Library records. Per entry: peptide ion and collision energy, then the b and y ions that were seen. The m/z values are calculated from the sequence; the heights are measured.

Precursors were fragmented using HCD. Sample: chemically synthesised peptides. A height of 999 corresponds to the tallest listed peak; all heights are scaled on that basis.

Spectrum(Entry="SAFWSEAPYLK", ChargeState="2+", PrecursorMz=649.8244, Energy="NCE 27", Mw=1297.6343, masses=np.array([147.1128, 159.0764, 260.1969, 306.1448, 423.2602, 492.2242, 497.2556, 520.3130, 570.7899, 579.2562, 591.3501, 708.2988, 720.3926, 779.3359, 807.4247, 993.5040, 1039.4520, 1140.5724, 1152.5360, 1211.6095]), heights=np.array([66, 125, 41, 262, 16, 82, 84, 280, 108, 23, 173, 8, 182, 20, 999, 594, 7, 120, 7, 5]), annotation=["y1", "b2", "y2", "b3", "y3", "b4", "y8^2", "y4", "y9^2", "b5", "y5", "b6", "y6", "b7", "y7", "y8", "b9", "y9", "b10", "y10"])

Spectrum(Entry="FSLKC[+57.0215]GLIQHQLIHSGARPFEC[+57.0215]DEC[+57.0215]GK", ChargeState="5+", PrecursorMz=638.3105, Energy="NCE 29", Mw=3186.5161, masses=np.array([147.1128, 204.1343, 235.1077, 364.1649, 438.2325, 493.2075, 550.5647, 559.3082, 656.8452, 668.6403, 693.3389, 713.2979, 713.3872, 714.3265, 756.8139, 757.0128, 769.9292, 794.7075, 806.4229, 807.4267, 825.3434, 881.8854, 904.7528, 938.4274]), heights=np.array([389, 219, 479, 316, 69, 272, 374, 162, 223, 158, 266, 203, 287, 999, 860, 183, 286, 158, 596, 225, 516, 159, 243, 214]), annotation=["y1", "y2", "b2", "y3", "b11^3", "y4", "y14^3", "b14^3", "b11^2", "y17^3", "b6", "y12^2", "b12^2", "y18^3", "y13^2", "y19^3", "b13^2", "y20^3", "b7", "b21^3", "y14^2", "y15^2", "y23^3", "y16^2"])

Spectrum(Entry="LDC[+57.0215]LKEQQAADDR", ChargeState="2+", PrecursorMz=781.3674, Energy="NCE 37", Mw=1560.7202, masses=np.array([175.1190, 229.1183, 290.1459, 389.1489, 405.1729, 476.2100, 502.2330, 530.7545, 547.2471, 587.2966, 667.3119, 675.3057, 724.8254, 759.3705, 803.3642, 932.4068, 1060.5018, 1173.5858]), heights=np.array([400, 150, 941, 800, 45, 125, 91, 151, 236, 46, 163, 254, 126, 118, 452, 999, 605, 156]), annotation=["y1", "b2", "y2", "b3", "y3", "y4", "b4", "y9^2", "y5", "y10^2", "y11^2", "y6", "y12^2", "b6", "y7", "y8", "y9", "y10"])

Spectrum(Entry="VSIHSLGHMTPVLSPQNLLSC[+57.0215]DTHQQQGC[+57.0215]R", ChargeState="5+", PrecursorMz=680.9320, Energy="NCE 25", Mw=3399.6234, masses=np.array([175.1190, 187.1077, 392.1711, 416.2272, 437.2507, 457.2065, 459.5192, 481.7475, 487.2624, 497.2139, 507.7303, 519.6133, 520.2296, 532.2713, 534.9086, 562.2995, 565.2438, 580.7977, 600.3138, 630.3319, 638.0085, 645.2592, 647.9600, 648.2882, 675.7032, 676.9706, 686.8739, 688.7751, 704.7139, 730.3900, 745.3172, 776.3468, 780.0391, 801.8592, 813.7216, 831.4471, 842.9456, 858.8807, 899.9670, 913.4057, 922.9100, 956.5091, 962.4877, 971.4363, 1014.4534, 1063.5353, 1129.4803, 1259.6565, 1372.7406, 1376.5430, 1459.7726]), heights=np.array([26, 15, 26, 17, 27, 27, 32, 22, 17, 36, 62, 21, 27, 113, 25, 30, 28, 29, 123, 249, 127, 163, 230, 242, 32, 10, 261, 966, 14, 465, 999, 49, 8, 163, 9, 18, 117, 373, 190, 18, 19, 64, 15, 25, 17, 77, 9, 11, 23, 15, 14]), annotation=["y1", "b2", "y3", "b8^2", "b4", "y7^2", "y11^3", "b9^2", "b14^3", "y12^3", "y8^2", "b15^3", "y4", "b10^2", "y13^3", "b16^3", "y9^2", "b11^2", "b17^3", "b12^2", "b18^3", "y10^2", "y16^3", "y5", "b19^3", "y17^3", "b13^2", "y11^2", "b20^3", "b14^2", "y12^2", "y6", "y20^3", "y13^2", "y21^3", "b8", "b16^2", "y14^2", "b17^2", "y7", "y15^2", "b18^2", "b9", "y16^2", "y8", "b10", "y9", "b12", "b13", "y11", "b14"])

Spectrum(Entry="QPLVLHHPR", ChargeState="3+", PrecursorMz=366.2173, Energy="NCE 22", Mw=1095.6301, masses=np.array([175.1190, 205.1190, 272.1717, 273.6484, 330.1904, 379.7246, 409.2306, 436.2667, 484.7931, 546.2896, 659.3736]), heights=np.array([77, 247, 457, 472, 999, 712, 500, 721, 65, 169, 87]), annotation=["y1", "y3^2", "y2", "y4^2", "y5^2", "y6^2", "y3", "y7^2", "y8^2", "y4", "y5"])